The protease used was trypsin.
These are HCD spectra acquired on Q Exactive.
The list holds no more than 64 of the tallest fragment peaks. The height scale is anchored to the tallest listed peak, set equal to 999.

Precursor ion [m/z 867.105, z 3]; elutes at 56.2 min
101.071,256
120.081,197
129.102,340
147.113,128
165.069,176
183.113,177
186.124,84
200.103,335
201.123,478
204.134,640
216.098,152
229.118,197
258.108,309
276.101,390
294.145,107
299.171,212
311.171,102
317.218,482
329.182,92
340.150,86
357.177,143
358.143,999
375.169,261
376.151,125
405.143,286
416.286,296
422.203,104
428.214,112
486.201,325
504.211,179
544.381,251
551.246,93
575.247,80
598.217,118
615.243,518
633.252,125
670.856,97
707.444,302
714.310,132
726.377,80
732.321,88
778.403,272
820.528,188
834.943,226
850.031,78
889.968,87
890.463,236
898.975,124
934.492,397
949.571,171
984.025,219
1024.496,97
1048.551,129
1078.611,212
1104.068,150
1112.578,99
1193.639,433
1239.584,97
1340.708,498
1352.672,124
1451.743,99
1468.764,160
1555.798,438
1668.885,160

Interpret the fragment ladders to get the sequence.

The precursor at m/z 867.105 with charge 3+ has a neutral mass of 2598.293 Da.

Stepping through the y ions from the C-terminus, beginning from water plus a proton (19.018):
y1 147.113: +128.095 = K
y2 204.134: +57.021 = G
y3 317.218: +113.084 = L/I
y4 416.286: +99.068 = V
y5 544.381: +128.095 = K
y6 707.444: +163.063 = Y
y7 820.528: +113.084 = L/I
y8 949.571: +129.043 = E
y9 1078.611: +129.040 = E
y10 1193.639: +115.028 = D
y11 1340.708: +147.069 = F
y12 1468.764: +128.056 = Q
y13 1555.798: +87.034 = S
y14 1668.885: +113.087 = L/I
Delta mass, final y ion to intact peptide (MH+): 930.42 = a gap of unknown composition

From the N-terminus, the b series, with one proton (1.007) as its origin:
b2 229.118: +228.111 = a gap, perhaps D + L/I, or E + V, or M + P
b3 376.151: +147.033 = M(+15.99)
b4 504.211: +128.060 = Q
b5 633.252: +129.041 = E
b6 732.321: +99.069 = V

Given the precursor mass, the b ion at 732.321 and the y ion at 1668.885 break bonds that are 199.10 apart: a gap, perhaps A + Q

Sequence with mass gaps: [gap 228.111]M(+15.99)QEV[gap 199.10]LSQFDEELYKVLGK. Each L may be isoleucine.

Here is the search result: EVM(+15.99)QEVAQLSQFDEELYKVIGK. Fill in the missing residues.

228.111 = EV (calculated 228.111)
199.10 = AQ (calculated 199.096)
The peptide's calculated mass is 2598.289 Da.

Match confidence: near certain, 99%
Assigned peaks: 101.071 immonium Q, 120.081 immonium F, 129.102 y1-H2O, 147.113 y1, 186.124 y2-H2O, 200.103 int AQ, 201.123 a2, 204.134 y2, 216.098 int SQ, 229.118 b2, 258.108 int QE, 276.101 int M(+15.99)Q, 299.171 int VAQ, 311.171 int QLS-H2O, 317.218 y3, 329.182 int QLS, 357.177 int QEV, 358.143 b3-H2O, 375.169 int VM(+15.99)Q, 376.151 b3, 405.143 int M(+15.99)QE, 416.286 y4, 428.214 int QEVA, 486.201 b4-H2O, 504.211 b4, 544.381 y5, 615.243 b5-H2O, 633.252 b5, 670.856 y11²⁺, 707.444 y6, 714.310 b6-H2O, 726.377 y12-NH3²⁺, 732.321 b6, 778.403 y13²⁺, 820.528 y7, 834.943 y14²⁺, 889.968 y15-H2O²⁺, 890.463 y15-NH3²⁺, 898.975 y15²⁺, 934.492 y16²⁺, 949.571 y8, 984.025 y17²⁺, 1048.551 y18²⁺, 1078.611 y9, 1104.068 y19-NH3²⁺, 1112.578 y19²⁺, 1193.639 y10, 1340.708 y11, 1451.743 y12-NH3, 1468.764 y12, 1555.798 y13, 1668.885 y14